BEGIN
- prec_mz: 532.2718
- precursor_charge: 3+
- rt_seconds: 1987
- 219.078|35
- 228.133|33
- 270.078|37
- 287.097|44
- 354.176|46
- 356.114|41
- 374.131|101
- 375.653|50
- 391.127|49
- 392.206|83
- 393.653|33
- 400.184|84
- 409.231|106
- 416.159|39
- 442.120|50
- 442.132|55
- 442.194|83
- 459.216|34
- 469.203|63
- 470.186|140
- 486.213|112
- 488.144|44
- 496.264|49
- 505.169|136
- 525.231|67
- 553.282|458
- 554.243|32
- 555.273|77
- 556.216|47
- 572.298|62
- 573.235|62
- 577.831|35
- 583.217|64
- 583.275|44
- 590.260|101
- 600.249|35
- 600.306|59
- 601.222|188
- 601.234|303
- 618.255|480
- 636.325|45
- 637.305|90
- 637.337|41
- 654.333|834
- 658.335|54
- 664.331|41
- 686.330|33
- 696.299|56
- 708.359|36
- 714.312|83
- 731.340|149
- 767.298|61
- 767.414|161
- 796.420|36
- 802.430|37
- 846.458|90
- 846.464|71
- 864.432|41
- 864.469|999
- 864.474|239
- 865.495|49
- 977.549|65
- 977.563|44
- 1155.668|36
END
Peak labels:
| m/z | ion |
|---|---|
| 409.231 | y3 +PHR |
| 496.264 | y4 +S |
| 553.282 | y5 +G |
| 654.333 | y6 +T |
| 767.414 | y7 +I |
| 864.469 | y8 +P |
| 977.549 | y9 +L |
| 219.078 | b2 +MS |
| 391.127 | b4 +GD |
| 505.169 | b5 +N |
| 618.255 | b6 +I |
| 731.340 | b7 +L |
| 392.206 | y3-NH3 |
| 636.325 | y6-H2O |
| 637.305 | y6-NH3 |
| 846.458 | y8-H2O |
| 488.144 | b5-NH3 |
| 600.249 | b6-H2O |
| 601.234 | b6-NH3 |
| 714.312 | b7-NH3 |
| 590.260 | a6 |
| 228.133 | int(NI) |
| 287.097 | int(GDN) |
| 374.131 | int(SGDN) |
| 400.184 | int(GDNI) |
Peptide call: MSGDNILPITGSPHR (99%)
Bonds covered: 10 of 14
Organism: Caulobacter vibrioides

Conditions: Material from Caulobacter vibrioides NA1000 was analysed. The sample: strain: NA1000; material: whole cells. For digestion, trypsin was used. What were the spectra measured on? timsTOF Pro.